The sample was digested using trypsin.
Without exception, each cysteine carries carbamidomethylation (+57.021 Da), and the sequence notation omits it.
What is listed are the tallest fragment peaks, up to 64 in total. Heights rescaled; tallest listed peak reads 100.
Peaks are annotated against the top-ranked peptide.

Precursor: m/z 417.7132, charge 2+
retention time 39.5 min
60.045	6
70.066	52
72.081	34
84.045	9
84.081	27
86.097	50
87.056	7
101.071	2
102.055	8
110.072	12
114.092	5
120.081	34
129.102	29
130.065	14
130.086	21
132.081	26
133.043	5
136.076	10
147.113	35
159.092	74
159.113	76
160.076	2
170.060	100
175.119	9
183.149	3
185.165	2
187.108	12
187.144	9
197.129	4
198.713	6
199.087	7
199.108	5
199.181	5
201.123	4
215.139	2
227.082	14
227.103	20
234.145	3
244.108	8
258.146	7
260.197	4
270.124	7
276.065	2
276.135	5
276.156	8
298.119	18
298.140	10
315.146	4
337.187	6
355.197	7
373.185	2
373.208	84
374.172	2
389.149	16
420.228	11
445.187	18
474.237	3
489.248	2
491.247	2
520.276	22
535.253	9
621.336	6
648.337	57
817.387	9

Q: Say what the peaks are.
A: y_1 +K (147.11), y_2 +E (276.16), y_3 +P (373.21), y_4 +F (520.28), y_6 +GA (648.34), b_2 +WG (244.11), b_3 +A (315.15), y_1-H2O (129.10), y_1-NH3 (130.09), y_2-H2O (258.15), y_3-H2O (355.20), int. GAF (276.14), int. GAFP (373.19), int. FPE (374.17), immonium P (70.07), immonium E-H2O (84.05), immonium K-NH3 (84.08), immonium E (102.06), immonium F (120.08), immonium W (159.09)

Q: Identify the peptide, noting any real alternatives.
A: WGAFPEK - very strong, 99%

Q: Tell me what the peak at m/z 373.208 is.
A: That's y_3 at m/z 373.208, in other words the last 3 residues (PEK), charge 1+.